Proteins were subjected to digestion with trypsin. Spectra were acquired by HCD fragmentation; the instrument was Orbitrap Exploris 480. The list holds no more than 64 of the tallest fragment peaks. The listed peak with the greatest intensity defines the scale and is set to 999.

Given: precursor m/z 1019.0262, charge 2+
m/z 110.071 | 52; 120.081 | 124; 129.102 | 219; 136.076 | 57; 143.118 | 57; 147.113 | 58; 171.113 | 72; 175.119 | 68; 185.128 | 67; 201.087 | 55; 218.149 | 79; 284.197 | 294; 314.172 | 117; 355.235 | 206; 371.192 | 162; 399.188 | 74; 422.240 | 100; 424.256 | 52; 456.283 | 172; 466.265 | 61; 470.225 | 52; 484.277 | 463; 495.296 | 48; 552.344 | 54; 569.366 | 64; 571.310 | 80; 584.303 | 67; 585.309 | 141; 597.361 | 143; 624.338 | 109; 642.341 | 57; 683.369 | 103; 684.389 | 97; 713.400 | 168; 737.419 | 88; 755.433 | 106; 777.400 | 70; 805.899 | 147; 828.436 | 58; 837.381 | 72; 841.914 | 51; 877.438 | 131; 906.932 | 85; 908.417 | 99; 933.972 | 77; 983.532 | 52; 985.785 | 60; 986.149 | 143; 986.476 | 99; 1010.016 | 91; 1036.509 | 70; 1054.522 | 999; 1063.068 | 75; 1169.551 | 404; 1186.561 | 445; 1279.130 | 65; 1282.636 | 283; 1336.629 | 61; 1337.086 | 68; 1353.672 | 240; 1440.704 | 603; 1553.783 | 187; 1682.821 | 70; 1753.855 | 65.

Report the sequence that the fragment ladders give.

A neutral mass of 2036.038 Da follows from the precursor at m/z 1019.0262 with charge 2+.

Stepping through the y ions from the C-terminus, beginning from water plus a proton (19.018):
y1 147.113: +128.095 = K
y2 218.149: +71.036 = A
y4 422.240: +204.091 = possibly F + G
y5 585.309: +163.069 = Y
y6 713.400: +128.091 = K
y7 828.436: +115.036 = D
y9 1054.522: +226.086 = possibly E + P
y10 1169.551: +115.029 = D
y11 1282.636: +113.085 = L/I
y12 1353.672: +71.036 = A
y13 1440.704: +87.032 = S
y14 1553.783: +113.079 = L/I
y15 1682.821: +129.038 = E
y16 1753.855: +71.034 = A
Remainder from the last y ion to MH+: 283.19 = a stretch of undetermined residues

b ions, from the N-terminus, starting at a proton (1.007):
b2 171.113: +170.106 = possibly A + V, or G + L/I
b3 284.197: +113.084 = L/I
b4 355.235: +71.038 = A
b5 484.277: +129.042 = E
b6 597.361: +113.084 = L/I
b7 684.389: +87.028 = S
b8 755.433: +71.044 = A
b10 983.532: +228.099 = possibly D + L/I, or E + V, or M + P, or N + N

From these steps alone: [170.106 Da]LAELSALD[226.086 Da]DKY[204.091 Da]AK. Mass does not tell L from I, so L stands for either.

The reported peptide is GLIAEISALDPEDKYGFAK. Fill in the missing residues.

170.106: GL, 170.106 by calculation
226.086: PE, 226.095 by calculation
204.091: GF, 204.090 by calculation
Calculated mass 2036.047 Da; observed 2036.038 Da.

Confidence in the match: high
Ion assignments: 120.08 = imm F, 129.10 = y1-H2O, 136.08 = imm Y, 143.12 = a2, 147.11 = y1, 171.11 = b2, 185.13 = IA internal, 201.09 = AE internal, 218.15 = y2, 284.20 = b3, 314.17 = IAE internal, 355.24 = b4, 422.24 = y4, 456.28 = a5, 466.27 = b5-H2O, 470.23 = PEDK internal, 484.28 = b5, 569.37 = a6, 585.31 = y5, 597.36 = b6, 684.39 = b7, 713.40 = y6, 737.42 = b8-H2O, 755.43 = b8, 777.40 = y14^2, 828.44 = y7, 841.91 = y15^2, 877.44 = y16^2, 933.97 = y17^2, 983.53 = b10, 1010.02 = p-H2O^2, 1036.51 = y9-H2O, 1054.52 = y9, 1169.55 = y10, 1282.64 = y11, 1336.63 = y12-NH3, 1353.67 = y12, 1440.70 = y13, 1553.78 = y14, 1682.82 = y15, 1753.86 = y16